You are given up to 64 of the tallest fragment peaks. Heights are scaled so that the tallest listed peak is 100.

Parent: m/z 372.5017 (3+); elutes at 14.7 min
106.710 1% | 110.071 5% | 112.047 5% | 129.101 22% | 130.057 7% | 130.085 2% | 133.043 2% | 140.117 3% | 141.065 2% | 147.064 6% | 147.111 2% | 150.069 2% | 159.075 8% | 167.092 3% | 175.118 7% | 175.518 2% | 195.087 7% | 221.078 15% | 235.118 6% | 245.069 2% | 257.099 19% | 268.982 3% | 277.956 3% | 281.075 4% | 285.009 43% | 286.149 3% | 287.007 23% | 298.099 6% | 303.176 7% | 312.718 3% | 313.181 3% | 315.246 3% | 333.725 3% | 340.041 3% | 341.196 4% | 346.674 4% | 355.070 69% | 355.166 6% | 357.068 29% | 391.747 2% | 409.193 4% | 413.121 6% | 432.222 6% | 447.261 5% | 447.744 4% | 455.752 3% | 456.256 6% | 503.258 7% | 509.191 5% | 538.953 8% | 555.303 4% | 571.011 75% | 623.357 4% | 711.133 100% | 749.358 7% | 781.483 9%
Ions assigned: y1 +R (175.118) | y2 +Q (303.176) | y3 +E (432.222) | y4 +A (503.258) | b2 +C[Carbamidomethyl]H (298.099) | b3 +D (413.121) | y2-NH3 (286.149) | a1 (133.043) | imm(H) (110.071)
Potential peptides:
1. C[Carbamidomethyl]HDISAEQR 90%
Mods: carbamidomethylation on C1 | Bonds covered: 6 of 8 | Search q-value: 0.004 | Protein match: RE58433p (Creld, Q9VPJ0) | Position in protein: 291-299 | Residues whose order the peaks leave open: C1-H2, I4-S5

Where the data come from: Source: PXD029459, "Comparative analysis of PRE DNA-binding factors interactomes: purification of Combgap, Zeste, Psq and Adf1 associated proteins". Species: Drosophila melanogaster. Affinity purification coupled to mass spectrometry was used to identify proteins associated with four Polycomb Response Element DNA-binding factors (Combgap, Psq, Zeste and Adf1) in Drosophila. Nuclear extracts from S2 cells were immunoprecipitated with polyclonal antibodies against each factor or with non-immune rabbit IgG as a control, each in triplicate. Sample conditions: strain: S2 cells; material: nuclear extract; extract: immunoprecipitation eluate. The digestion used trypsin. The peptides were measured on Orbitrap Fusion Lumos.